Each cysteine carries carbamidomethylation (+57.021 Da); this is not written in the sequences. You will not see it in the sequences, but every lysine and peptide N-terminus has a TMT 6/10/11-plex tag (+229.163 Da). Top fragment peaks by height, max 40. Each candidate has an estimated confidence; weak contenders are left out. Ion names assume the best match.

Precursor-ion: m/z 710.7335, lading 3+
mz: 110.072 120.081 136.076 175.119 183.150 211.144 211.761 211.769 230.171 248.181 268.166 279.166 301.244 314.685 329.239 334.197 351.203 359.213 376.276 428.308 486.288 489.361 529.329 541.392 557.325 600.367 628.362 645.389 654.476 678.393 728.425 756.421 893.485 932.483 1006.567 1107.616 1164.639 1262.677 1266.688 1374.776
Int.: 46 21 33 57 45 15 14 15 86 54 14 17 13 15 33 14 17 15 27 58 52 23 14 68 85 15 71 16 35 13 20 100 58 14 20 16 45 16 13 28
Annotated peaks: y1 +R 175.119, y5 678.393, y7 +SQ 893.485, y8 +I 1006.567, y9 +T 1107.616, y10 +G 1164.639, y12 +PL 1374.776, b3 +AGQ 486.288, b4 +A 557.325, b5 +A 628.362, b6 +Q 756.421, a4 529.329, a5 600.367, a6 728.425, PL-CO internal 183.150, PL internal 211.144, PLG internal 268.166, immonium Y 136.076, cleaved tag 230.171
Suggested sequence: AGQAAQPLGTISQVQLYR (prob. 0.99)
Modified residues: only the fixed ones; Chemical formula: C91[13C]4H157N26[15N]O28; Calculated monoisotopic mass: 2129.1796 Da; Precursor error: -0.4 ppm; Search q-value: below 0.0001; Protein: Transcriptional regulator, XRE family (Synpcc7942_1056, Q31PD3); Residues: 225-242; Protein's organism: Synechococcus elongatus; Measured neutral mass: 2129.179 Da; Order not shown by the fragments: A1-Q3, P7-L8, S12-Q13, V14-Y17

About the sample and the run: Organism(s): Synechococcus elongatus PCC 7942 = FACHB-805. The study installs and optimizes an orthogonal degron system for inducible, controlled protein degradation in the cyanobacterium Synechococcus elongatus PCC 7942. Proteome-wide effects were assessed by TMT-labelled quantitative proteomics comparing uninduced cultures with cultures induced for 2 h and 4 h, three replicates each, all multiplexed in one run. Sample conditions: strain: PCC 7942; method: TMT labelling, nanoLC-MS/MS Q Exactive HF-X, HCD DDA; mixed conditions: uninduced, 2 h induced, 4 h induced degron system (3 replicates each). Protein cleavage by trypsin.